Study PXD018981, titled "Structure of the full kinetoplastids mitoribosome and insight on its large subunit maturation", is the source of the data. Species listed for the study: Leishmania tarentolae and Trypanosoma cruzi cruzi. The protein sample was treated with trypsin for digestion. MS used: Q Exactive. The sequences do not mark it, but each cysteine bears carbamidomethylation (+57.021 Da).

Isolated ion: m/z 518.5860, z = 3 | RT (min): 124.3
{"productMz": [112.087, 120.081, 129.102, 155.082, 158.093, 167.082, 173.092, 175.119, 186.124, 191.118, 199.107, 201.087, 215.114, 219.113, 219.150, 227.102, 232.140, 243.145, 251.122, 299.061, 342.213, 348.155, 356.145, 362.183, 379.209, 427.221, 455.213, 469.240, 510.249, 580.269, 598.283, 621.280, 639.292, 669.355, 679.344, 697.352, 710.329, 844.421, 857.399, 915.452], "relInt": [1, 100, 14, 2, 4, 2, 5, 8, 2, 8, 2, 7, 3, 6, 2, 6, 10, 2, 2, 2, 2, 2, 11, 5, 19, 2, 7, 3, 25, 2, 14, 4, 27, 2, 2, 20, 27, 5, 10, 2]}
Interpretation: GGKPEEVFAEMFGR [high]
Modifications: none
Mass error: +1.1 ppm
Protein match: pyruvate dehydrogenase (acetyl-transferring) (LtaPh_1813400, A0A640KF87)
Species: Leishmania tarentolae
Observed mass: 1552.736 Da
Order not shown by the fragments: G1-K3, P4-E5
Labelled peaks: immonium R-NH3 112.087; immonium F 120.081; y1-NH3 158.093; internal AE-CO 173.092; y1 175.119; internal GK 186.124; internal FA-CO 191.118; internal PE-CO 199.107; internal AE 201.087; y2-NH3 215.114; internal FA 219.113; internal PE 227.102; y2 232.140; b3 243.145; internal FAE 348.155; internal PEE 356.145; y3-NH3 362.183; y3 379.209; internal PEEV 455.213; b5 469.240; y4 510.249; b6-H2O 580.269; b6 598.283; y5-H2O 621.280; y5 639.292; a7 669.355; b7-H2O 679.344; b7 697.352; y6 710.329; b8 844.421; y7 857.399; b9 915.452